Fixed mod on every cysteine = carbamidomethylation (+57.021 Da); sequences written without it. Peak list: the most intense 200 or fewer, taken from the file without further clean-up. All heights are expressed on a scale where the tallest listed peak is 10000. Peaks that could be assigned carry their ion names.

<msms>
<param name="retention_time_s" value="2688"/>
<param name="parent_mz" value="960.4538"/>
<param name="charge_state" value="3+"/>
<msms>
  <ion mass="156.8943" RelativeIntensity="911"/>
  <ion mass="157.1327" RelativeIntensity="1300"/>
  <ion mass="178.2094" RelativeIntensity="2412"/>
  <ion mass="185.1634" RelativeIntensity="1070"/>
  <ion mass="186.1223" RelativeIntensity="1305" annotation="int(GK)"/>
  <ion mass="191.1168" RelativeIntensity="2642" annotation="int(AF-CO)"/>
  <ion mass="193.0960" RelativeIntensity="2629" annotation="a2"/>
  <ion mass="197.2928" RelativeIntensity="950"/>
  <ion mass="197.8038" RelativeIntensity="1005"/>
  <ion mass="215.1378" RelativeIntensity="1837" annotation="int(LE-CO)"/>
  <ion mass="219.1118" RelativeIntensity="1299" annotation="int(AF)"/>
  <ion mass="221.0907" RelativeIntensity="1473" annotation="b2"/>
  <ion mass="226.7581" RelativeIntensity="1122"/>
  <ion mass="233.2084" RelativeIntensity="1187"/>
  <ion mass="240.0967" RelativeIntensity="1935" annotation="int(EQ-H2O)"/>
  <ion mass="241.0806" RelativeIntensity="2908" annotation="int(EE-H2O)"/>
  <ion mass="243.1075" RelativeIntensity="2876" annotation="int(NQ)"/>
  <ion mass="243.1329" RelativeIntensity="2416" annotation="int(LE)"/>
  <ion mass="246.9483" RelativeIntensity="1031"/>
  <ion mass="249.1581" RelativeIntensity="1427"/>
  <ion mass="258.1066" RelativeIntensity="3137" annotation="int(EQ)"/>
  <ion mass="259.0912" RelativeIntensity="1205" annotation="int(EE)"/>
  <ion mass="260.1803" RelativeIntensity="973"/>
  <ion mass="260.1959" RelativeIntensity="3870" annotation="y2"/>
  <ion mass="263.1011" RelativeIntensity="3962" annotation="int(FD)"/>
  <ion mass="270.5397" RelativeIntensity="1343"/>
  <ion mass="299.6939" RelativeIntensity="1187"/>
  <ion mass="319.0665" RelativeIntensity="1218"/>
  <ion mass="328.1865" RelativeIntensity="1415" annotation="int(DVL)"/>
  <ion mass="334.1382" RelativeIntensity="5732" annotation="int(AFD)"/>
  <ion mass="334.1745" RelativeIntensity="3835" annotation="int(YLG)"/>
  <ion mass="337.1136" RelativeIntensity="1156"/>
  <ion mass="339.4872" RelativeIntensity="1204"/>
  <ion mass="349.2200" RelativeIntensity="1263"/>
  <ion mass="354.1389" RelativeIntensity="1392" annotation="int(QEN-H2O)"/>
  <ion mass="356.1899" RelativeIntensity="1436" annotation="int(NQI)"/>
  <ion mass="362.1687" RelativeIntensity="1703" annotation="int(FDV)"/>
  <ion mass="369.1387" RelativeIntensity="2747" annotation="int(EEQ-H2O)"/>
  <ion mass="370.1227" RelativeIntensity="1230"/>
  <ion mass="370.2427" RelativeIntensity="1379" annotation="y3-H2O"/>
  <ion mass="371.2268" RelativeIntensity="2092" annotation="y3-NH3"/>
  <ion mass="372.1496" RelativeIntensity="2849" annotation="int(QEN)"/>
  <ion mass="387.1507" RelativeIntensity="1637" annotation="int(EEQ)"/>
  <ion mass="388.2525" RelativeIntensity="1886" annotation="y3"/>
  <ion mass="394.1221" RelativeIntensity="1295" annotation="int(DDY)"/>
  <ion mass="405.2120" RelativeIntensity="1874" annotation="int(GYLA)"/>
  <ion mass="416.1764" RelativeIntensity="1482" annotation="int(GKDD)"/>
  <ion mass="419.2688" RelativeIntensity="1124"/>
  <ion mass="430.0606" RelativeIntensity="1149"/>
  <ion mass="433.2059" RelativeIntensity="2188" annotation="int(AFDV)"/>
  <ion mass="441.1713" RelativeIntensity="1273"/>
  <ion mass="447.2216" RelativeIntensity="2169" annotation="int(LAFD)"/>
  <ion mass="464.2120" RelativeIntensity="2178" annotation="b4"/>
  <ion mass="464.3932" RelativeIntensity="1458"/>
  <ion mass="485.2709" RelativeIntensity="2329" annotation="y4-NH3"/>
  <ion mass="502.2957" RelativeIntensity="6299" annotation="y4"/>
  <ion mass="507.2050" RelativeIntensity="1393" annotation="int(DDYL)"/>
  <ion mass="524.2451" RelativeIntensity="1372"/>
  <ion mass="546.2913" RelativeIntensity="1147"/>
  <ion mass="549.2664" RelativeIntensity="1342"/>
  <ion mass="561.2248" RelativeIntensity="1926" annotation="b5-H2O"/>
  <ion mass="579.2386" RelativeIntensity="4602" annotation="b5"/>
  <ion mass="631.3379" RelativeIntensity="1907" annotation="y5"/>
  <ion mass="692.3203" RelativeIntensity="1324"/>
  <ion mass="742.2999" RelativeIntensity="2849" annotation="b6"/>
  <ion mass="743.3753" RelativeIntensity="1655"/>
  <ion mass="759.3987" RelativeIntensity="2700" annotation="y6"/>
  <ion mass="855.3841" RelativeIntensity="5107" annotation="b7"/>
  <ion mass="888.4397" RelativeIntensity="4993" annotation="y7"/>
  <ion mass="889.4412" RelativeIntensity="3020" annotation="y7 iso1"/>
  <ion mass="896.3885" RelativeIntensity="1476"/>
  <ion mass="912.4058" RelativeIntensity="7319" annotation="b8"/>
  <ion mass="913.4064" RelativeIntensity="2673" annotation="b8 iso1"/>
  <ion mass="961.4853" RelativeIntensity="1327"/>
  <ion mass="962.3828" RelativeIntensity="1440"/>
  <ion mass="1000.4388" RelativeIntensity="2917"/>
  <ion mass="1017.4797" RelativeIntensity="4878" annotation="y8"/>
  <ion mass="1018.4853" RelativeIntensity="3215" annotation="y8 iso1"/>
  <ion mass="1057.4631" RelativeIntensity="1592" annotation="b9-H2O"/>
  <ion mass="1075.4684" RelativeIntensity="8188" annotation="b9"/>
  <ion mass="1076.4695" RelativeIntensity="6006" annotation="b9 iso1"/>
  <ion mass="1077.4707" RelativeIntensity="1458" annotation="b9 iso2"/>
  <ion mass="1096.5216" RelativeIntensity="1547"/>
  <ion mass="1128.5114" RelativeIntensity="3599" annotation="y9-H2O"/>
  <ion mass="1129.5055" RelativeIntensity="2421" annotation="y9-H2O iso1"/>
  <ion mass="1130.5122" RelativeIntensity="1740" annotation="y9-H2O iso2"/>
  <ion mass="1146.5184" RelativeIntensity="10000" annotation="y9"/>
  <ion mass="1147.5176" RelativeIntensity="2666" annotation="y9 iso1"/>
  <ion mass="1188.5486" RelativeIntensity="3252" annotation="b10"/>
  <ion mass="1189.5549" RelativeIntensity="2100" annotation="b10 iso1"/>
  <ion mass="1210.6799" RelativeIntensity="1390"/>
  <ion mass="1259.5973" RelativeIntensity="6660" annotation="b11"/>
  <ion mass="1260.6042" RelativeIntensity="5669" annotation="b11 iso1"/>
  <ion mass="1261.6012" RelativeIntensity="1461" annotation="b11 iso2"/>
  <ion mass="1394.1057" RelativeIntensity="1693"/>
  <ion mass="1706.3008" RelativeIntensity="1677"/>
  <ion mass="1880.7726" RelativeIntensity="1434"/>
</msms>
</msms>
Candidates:
  YGKDDYLGYLAFDVLEEEQENQIK [0.99]
Mods: none
Calculated mass: 2878.3549 Da
Precursor mass error: -5.3 ppm
Measured neutral mass: 2878.340 Da
Residues whose order the peaks leave open: Y1-G2, K3-D4, F12-L15, I23-K24

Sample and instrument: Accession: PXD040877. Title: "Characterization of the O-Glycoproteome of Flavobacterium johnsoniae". Sample organism: Flavobacterium johnsoniae UW101. Recorded for this sample: strain: UW101; material: soluble fraction; extract: SDS-PAGE gel bands, trypsin digest. Peptides were produced with trypsin as the protease. The measurements were made on Orbitrap Fusion Lumos.